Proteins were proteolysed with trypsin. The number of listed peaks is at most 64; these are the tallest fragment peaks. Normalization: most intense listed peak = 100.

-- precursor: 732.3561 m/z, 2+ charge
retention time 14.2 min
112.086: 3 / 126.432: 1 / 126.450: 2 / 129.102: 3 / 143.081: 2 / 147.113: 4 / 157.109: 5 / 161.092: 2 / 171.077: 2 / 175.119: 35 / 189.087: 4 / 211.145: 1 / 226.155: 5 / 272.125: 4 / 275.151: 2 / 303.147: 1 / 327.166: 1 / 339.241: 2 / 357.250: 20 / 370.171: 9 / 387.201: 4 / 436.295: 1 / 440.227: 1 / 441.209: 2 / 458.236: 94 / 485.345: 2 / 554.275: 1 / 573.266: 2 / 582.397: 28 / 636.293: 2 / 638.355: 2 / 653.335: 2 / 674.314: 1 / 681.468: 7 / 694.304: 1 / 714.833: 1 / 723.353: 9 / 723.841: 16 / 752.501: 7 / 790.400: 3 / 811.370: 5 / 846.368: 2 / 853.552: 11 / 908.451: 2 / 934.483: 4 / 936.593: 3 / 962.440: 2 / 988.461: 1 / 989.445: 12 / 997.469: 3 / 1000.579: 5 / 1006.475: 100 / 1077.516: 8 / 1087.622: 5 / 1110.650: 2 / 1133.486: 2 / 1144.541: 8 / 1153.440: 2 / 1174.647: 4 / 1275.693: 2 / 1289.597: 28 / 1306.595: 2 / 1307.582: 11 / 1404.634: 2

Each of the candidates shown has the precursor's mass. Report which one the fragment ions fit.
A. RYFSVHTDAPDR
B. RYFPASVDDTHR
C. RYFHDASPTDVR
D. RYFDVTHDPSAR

Choose A, RYFSVHTDAPDR.

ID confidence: 99%
Peak assignments: [(175.119, "y(1)"), (387.201, "y(3)"), (458.236, "y(4)"), (573.266, "y(5)"), (674.314, "y(6)"), (811.370, "y(7)"), (997.469, "y(9)"), (1144.541, "y(10)"), (1307.582, "y(11)"), (554.275, "b(4)"), (653.335, "b(5)"), (790.400, "b(6)"), (1006.475, "b(8)"), (1077.516, "b(9)"), (1289.597, "b(11)"), (157.109, "y(1)-H2O"), (370.171, "y(3)-NH3"), (440.227, "y(4)-H2O"), (441.209, "y(4)-NH3"), (303.147, "b(2)-NH3"), (988.461, "b(8)-H2O"), (989.445, "b(8)-NH3"), (636.293, "b(11)-H2O^2"), (723.353, "precursor-H2O^2"), (723.841, "precursor-NH3^2"), (112.086, "imm R-NH3")]
Likely also present: TSTSSM[+15.9949]TAVPKPLK (2+, m/z 732.39): y(1) 147.113, b(2) 189.087, y(3) 357.250, y(4) 485.345, y(5) 582.397, y(6) 681.468, y(7) 752.501, y(8) 853.552, y(10) 1087.622, y(11) 1174.647, y(12) 1275.693